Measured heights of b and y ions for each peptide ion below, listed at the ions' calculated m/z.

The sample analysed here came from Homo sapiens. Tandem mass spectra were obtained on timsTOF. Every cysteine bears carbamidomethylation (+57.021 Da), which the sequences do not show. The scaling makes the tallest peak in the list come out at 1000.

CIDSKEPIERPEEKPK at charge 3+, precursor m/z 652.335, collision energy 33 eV
(274.12 m/z, 264) = b2
(372.26 m/z, 293) = y3
(389.15 m/z, 408) = b3
(476.18 m/z, 126) = b4
(536.75 m/z, 293) = b9++
(611.84 m/z, 914) = y10++
(614.80 m/z, 558) = b10++
(676.36 m/z, 483) = y11++
(727.40 m/z, 224) = y6
(727.85 m/z, 512) = b12++
(733.32 m/z, 236) = b6
(740.41 m/z, 724) = y12++
(783.93 m/z, 1000) = y13++
(792.37 m/z, 305) = b13++
(841.44 m/z, 431) = y14++
(856.42 m/z, 351) = b14++
(1125.63 m/z, 52) = y9

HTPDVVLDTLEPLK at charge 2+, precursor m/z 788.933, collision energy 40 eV
(239.11 m/z, 886) = b2
(260.20 m/z, 1000) = y2
(357.25 m/z, 602) = y3
(451.19 m/z, 977) = b4
(486.29 m/z, 739) = y4
(550.26 m/z, 784) = b5
(700.42 m/z, 898) = y6
(877.44 m/z, 420) = b8
(928.53 m/z, 898) = y8
(978.49 m/z, 364) = b9
(1027.60 m/z, 659) = y9
(1220.62 m/z, 580) = b11
(1338.75 m/z, 727) = y12
(1439.80 m/z, 239) = y13

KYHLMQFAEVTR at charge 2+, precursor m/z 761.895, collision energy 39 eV
(375.24 m/z, 914) = y3
(429.22 m/z, 903) = b3
(575.31 m/z, 1000) = y5
(722.38 m/z, 484) = y6
(850.44 m/z, 688) = y7
(948.48 m/z, 215) = b7
(981.48 m/z, 194) = y8
(1094.57 m/z, 301) = y9
(1231.63 m/z, 645) = y10
(1247.62 m/z, 301) = b10

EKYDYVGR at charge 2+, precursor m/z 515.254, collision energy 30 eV
(232.14 m/z, 108) = y2
(258.14 m/z, 64) = b2
(331.21 m/z, 212) = y3
(421.21 m/z, 72) = b3
(494.27 m/z, 478) = y4
(536.24 m/z, 139) = b4
(609.30 m/z, 485) = y5
(699.30 m/z, 57) = b5
(772.36 m/z, 1000) = y6
(900.46 m/z, 102) = y7